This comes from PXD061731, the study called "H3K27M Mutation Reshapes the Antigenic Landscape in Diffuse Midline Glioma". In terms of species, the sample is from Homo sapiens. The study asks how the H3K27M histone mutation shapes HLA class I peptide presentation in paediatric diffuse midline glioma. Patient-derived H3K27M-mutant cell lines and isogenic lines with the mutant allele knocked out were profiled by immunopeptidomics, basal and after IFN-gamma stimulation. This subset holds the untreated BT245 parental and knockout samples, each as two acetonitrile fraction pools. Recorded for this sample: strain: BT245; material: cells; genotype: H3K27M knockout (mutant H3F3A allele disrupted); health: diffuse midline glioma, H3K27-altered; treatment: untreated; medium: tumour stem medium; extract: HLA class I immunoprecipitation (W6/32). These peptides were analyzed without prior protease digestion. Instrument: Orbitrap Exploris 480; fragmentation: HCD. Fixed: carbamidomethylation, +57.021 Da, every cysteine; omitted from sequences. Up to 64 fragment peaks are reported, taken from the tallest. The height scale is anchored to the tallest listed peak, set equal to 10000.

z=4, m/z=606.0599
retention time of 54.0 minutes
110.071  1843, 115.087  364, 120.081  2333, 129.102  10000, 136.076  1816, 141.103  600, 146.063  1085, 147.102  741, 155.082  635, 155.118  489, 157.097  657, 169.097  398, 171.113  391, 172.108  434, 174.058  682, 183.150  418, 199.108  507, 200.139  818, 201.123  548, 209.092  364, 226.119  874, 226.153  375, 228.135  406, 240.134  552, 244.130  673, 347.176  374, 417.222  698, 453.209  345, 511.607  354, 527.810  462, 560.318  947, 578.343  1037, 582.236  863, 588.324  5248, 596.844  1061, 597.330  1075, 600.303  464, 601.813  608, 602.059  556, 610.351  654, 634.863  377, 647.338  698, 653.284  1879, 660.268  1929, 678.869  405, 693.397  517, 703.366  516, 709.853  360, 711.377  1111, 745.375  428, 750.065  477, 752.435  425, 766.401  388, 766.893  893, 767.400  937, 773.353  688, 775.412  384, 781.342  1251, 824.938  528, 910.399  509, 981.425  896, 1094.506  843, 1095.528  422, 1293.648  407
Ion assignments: y3 453.209; y5 653.284; y6 781.342; y7 910.399; y8 981.425; y9 1094.506; y11 1293.648; y11^2+ 647.338; y12^2+ 711.377; y13^2+ 775.412; y14^2+ 824.938; y19^3+ 750.065; b1 174.058; b3^2+ 209.092; b5 660.268; b6 773.353; b10^2+ 600.303; y13-H2O^2+ 766.401; y13-NH3^2+ 766.893; a1 146.063; imm(Y) 136.076; y13-NH3^2+ isotope 767.400
Proposed sequence: (+42.01)-MDKNELVQKAKLAEQAERYD
Est. probability: 0.99
Elemental formula: C103H169N29O36S; Precursor error: +4.1 ppm; Species: Homo sapiens; Neutral mass: 2420.210 Da; Residues whose order the peaks leave open: D2-K3, N4-E5, A16-E17, R18-D20